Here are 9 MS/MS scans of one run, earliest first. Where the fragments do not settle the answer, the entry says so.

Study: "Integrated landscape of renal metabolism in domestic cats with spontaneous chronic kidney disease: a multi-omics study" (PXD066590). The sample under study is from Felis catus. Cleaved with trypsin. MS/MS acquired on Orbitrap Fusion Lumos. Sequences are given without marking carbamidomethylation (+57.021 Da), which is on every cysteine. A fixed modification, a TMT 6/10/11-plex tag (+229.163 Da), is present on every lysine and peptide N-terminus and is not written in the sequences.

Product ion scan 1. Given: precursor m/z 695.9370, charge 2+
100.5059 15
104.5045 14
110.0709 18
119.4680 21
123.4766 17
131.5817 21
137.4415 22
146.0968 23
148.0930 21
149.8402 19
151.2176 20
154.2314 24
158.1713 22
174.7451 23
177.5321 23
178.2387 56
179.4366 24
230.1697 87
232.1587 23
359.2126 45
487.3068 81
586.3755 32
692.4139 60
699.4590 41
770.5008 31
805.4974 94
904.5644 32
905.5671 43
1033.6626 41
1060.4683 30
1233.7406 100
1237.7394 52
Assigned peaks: none made
Leading candidate: no confident match

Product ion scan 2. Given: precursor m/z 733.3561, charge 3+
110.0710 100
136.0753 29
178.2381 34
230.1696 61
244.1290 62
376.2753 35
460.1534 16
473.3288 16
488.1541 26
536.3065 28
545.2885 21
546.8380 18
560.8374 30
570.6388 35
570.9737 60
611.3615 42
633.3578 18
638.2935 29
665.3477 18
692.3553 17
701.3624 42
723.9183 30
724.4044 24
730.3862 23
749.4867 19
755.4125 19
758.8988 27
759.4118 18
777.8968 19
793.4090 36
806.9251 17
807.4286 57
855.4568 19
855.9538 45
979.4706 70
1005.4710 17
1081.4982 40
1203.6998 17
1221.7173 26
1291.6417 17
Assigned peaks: none made
Leading candidate: no confident match

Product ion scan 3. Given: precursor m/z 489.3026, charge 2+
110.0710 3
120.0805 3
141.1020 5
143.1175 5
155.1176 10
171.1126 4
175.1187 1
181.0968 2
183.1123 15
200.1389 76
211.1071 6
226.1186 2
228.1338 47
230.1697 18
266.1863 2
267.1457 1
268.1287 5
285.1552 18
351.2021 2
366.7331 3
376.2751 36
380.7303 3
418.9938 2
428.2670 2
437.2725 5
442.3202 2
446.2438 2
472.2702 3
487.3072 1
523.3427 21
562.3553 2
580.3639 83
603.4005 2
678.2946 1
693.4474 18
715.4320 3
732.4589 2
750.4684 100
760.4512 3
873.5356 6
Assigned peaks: none made
Leading candidate: not identified

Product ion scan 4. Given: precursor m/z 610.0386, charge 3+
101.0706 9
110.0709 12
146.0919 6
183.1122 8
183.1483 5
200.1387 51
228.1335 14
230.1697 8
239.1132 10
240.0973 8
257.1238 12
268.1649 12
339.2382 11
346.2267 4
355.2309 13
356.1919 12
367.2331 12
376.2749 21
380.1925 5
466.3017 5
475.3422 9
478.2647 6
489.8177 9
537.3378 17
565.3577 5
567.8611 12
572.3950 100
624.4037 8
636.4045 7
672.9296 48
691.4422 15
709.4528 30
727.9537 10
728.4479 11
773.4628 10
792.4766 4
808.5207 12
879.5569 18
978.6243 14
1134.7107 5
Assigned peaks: none made
Leading candidate: unidentified

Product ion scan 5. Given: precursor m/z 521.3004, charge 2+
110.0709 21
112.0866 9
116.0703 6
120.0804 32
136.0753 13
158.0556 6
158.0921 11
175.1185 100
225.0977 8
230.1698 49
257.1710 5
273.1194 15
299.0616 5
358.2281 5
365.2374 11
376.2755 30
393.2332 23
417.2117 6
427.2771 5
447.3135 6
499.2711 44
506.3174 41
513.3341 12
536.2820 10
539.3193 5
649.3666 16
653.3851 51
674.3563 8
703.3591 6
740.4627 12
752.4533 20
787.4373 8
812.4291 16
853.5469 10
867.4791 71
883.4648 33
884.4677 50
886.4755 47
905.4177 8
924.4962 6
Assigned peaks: none made
Leading candidate: no reliable match

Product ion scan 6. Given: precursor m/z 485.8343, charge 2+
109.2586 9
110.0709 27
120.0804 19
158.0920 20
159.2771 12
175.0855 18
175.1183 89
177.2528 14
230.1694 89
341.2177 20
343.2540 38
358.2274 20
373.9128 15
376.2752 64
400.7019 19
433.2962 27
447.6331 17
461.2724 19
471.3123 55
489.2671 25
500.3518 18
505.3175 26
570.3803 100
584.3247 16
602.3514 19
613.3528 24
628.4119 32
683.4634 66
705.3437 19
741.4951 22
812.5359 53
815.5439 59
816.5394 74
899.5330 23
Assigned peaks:
158.0920: y1-NH3
175.1183: y1
230.1694: tag ion
341.2177: GAVL internal
343.2540: b1
471.3123: b3
500.3518: y4
570.3803: b4
628.4119: y6
683.4634: b5
Leading candidate: LGAVLLR
Confidence in the match: 55%
Next best: LGAVILR (10%)
The sequence fits with Ile and with Leu.

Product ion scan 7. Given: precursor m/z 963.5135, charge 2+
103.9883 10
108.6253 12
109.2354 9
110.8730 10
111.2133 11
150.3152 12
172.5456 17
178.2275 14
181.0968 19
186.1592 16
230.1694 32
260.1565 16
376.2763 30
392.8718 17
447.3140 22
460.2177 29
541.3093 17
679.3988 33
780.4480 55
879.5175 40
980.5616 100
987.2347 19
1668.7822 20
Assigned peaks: none made
Leading candidate: no peptide assigned

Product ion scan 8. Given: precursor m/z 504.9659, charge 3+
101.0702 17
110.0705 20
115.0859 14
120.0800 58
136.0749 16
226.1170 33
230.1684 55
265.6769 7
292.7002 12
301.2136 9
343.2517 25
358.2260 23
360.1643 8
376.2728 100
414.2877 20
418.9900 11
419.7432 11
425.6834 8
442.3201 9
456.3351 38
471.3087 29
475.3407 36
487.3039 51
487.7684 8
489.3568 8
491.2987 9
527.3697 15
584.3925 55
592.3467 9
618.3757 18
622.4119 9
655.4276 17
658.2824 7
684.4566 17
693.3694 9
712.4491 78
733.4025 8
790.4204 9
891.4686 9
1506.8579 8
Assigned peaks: none made
Leading candidate: unassigned

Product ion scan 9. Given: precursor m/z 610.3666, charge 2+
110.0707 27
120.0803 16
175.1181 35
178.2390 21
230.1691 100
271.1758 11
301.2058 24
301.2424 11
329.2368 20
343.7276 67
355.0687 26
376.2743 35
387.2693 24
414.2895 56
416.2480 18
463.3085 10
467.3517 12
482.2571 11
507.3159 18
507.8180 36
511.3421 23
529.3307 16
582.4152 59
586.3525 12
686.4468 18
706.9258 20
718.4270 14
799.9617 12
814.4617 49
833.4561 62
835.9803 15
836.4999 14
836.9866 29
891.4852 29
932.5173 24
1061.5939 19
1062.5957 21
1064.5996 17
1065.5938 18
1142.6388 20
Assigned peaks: none made
Leading candidate: unassigned